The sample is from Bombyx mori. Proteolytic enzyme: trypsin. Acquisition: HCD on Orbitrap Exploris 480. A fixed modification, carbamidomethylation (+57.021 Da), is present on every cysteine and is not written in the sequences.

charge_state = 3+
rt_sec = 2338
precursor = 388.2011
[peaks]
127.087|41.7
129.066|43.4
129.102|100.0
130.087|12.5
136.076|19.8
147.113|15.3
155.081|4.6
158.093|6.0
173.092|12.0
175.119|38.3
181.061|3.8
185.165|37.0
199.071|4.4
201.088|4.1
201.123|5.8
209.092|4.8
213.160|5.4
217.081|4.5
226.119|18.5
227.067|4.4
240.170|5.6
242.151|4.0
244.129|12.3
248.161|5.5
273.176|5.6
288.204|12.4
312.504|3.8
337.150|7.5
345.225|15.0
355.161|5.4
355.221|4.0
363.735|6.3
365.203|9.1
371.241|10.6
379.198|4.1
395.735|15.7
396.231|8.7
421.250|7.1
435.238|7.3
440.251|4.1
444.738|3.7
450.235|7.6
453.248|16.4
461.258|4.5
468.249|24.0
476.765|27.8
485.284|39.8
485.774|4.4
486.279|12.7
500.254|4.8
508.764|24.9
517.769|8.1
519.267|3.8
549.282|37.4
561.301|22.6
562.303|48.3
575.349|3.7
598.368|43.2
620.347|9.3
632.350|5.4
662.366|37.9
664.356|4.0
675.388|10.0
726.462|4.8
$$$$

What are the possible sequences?
GAEDKLNM(ox)IR (99%)

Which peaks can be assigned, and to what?
175.119	y1+
288.204	y2+
435.238	y3+
549.282	y4+
662.366	y5+
395.735	y6++
453.248	y7++
517.769	y8++
129.066	b2+
158.093	y1-NH3+
371.241	y3-CH4SO+
485.284	y4-CH4SO+
598.368	y5-CH4SO+
726.462	y6-CH4SO+
363.735	y6-CH4SO++
421.250	y7-CH4SO++
444.738	y7-NH3++
485.774	y8-CH4SO++
508.764	y8-H2O++

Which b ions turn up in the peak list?
b2.